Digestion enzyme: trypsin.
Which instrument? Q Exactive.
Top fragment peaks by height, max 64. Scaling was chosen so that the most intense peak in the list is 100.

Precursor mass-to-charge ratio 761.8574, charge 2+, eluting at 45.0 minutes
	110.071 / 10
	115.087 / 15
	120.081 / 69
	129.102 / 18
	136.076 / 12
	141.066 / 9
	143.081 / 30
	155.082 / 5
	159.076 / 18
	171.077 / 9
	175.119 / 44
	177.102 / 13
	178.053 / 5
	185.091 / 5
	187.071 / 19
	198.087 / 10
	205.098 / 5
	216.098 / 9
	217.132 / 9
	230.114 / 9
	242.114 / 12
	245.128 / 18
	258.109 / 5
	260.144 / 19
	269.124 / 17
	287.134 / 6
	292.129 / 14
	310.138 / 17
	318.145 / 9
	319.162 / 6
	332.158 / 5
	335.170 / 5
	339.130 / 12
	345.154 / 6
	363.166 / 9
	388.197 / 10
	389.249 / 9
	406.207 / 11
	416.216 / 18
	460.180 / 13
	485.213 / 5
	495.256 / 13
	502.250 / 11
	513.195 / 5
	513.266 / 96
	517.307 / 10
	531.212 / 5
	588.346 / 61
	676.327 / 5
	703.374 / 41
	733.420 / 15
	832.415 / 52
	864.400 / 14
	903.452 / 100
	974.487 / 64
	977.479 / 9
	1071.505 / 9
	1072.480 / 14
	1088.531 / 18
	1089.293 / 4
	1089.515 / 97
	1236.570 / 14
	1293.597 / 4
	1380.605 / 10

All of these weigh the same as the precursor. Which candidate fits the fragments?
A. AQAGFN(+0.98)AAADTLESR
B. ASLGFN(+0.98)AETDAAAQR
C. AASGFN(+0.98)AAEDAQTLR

Chosen: C (AASGFN(+0.98)AAEDAQTLR). Count the b and y ions that match: 1 for A, 2 for B and 14 for C.

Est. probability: 98%
What each peak is: {"a2": 115.09, "imm(F)": 120.08, "int(AS-H2O)": 141.07, "b2": 143.08, "int(AS)": 159.08, "y1": 175.12, "int(GF-CO)": 177.10, "int(N(+0.98)A)": 187.07, "int(ASG-H2O)": 198.09, "int(GF)": 205.10, "int(ASG)": 216.10, "b3": 230.11, "int(N(+0.98)AA)": 258.11, "b4-H2O": 269.12, "b4": 287.13, "int(SGF)": 292.13, "int(ASGF)": 363.17, "y3": 389.25, "y4": 517.31, "b6-H2O": 531.21, "y5": 588.35, "y6": 703.37, "y7": 832.42, "y8": 903.45, "y9": 974.49, "y10-H2O": 1071.51, "y10-NH3": 1072.48, "y10": 1089.52, "y11": 1236.57, "y12": 1293.60}